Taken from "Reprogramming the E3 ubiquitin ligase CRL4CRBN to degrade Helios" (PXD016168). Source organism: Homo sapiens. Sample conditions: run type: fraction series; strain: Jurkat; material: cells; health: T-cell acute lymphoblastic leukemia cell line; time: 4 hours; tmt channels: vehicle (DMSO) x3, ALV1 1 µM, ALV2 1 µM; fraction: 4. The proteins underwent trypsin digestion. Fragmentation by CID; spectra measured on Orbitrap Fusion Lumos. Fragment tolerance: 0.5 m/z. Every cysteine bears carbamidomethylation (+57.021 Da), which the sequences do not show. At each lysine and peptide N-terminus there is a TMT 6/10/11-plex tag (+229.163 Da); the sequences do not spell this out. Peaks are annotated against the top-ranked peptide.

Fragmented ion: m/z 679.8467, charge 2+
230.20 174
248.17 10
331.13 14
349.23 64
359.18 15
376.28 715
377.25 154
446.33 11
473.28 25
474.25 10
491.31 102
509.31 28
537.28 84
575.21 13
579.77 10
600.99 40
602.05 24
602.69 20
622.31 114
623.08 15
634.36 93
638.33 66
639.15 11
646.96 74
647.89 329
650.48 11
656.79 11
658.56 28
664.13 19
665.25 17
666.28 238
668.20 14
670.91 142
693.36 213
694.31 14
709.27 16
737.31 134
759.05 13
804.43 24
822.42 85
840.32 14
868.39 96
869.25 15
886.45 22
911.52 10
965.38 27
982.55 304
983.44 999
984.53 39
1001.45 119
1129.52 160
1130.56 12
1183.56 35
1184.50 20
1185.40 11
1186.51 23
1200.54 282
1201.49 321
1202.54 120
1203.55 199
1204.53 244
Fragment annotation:
* 376.28 = y1
* 491.31 = y2
* 622.31 = y3
* 693.36 = y4
* 822.42 = y5
* 982.55 = y6
* 377.25 = b1
* 537.28 = b2
* 666.28 = b3
* 737.31 = b4
* 868.39 = b5
* 983.44 = b6
* 473.28 = y2-H2O
* 804.43 = y5-H2O
* 349.23 = a1
* 509.31 = a2
* 638.33 = a3
* 670.91 = p-H2O 2+
* 694.31 = y4 M+1
* 869.25 = b5 M+1
* 984.53 = b6 M+1
Peptide matches:
* FCEAMDK	0.99
Molecular formula: C53[13C]8H97N11[15N]2O17S2 | Mass error: +0.9 ppm | Explained intensity: 58% | Bonds covered: 6 of 6 | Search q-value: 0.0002 | Protein match: 1-phosphatidylinositol 3-phosphate 5-kinase (PIKFYVE, Q9Y2I7) | Position in protein: 2076-2082 | Taxon: Homo sapiens | Precursor neutral mass: 1357.679 Da | Order not fixed by the main ion series: none